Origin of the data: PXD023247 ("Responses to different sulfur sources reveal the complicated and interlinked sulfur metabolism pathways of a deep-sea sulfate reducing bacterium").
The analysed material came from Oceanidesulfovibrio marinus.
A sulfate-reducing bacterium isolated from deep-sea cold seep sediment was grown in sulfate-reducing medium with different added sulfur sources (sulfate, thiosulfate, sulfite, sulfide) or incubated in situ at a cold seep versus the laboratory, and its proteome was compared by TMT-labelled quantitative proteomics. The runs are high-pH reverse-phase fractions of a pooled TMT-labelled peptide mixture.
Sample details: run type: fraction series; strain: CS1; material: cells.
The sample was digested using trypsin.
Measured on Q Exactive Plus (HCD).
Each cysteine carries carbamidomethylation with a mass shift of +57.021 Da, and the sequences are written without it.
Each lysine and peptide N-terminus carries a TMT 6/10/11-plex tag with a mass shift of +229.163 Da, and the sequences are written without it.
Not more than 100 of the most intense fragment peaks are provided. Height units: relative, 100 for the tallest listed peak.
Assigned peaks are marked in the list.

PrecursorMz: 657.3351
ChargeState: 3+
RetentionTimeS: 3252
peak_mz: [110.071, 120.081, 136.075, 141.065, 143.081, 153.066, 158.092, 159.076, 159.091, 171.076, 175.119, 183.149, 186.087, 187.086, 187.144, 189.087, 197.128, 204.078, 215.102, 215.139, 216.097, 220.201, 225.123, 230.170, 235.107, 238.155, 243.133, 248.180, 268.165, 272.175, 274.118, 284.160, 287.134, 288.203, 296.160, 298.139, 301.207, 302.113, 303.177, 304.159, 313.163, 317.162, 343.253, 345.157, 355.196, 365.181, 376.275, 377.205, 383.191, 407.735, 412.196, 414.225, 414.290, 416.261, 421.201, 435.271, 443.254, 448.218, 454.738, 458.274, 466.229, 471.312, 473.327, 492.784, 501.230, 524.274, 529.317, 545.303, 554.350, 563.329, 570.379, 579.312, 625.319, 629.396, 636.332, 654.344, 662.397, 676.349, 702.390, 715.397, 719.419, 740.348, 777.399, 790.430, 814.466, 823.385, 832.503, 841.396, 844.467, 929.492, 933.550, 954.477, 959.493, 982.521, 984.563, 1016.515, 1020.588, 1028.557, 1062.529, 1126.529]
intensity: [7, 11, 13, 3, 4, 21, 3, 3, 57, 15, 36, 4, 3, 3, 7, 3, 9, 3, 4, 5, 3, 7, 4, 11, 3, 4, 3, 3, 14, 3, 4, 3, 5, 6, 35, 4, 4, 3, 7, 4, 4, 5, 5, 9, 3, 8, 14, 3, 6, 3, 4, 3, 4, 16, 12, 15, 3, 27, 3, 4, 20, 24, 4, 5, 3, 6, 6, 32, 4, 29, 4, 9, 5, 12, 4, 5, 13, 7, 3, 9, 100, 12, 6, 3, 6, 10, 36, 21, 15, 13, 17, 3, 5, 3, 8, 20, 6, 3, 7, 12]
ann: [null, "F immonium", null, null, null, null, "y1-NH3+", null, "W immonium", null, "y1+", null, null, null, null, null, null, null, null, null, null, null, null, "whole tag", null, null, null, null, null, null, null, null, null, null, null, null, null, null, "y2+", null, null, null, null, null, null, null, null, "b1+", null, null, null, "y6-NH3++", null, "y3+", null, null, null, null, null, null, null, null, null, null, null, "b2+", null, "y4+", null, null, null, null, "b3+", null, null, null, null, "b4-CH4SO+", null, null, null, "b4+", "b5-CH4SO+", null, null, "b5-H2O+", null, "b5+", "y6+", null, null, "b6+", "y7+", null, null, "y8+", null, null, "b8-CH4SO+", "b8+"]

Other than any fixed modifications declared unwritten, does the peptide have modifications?
Yes, the peptide bears oxidation on M1.

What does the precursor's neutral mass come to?
1968.983 Da, where the mass equals 3 times (m/z − 1.00728).

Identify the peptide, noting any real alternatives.
M(ox)FTDTLGDWLELQR 99%

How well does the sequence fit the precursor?
Compared with the calculated m/z (657.3345), the error amounts to +0.8 ppm.

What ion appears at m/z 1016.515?
m/z 1016.515 is identified as y8+, representing the last 8 residues (GDWLELQR), charge 1+.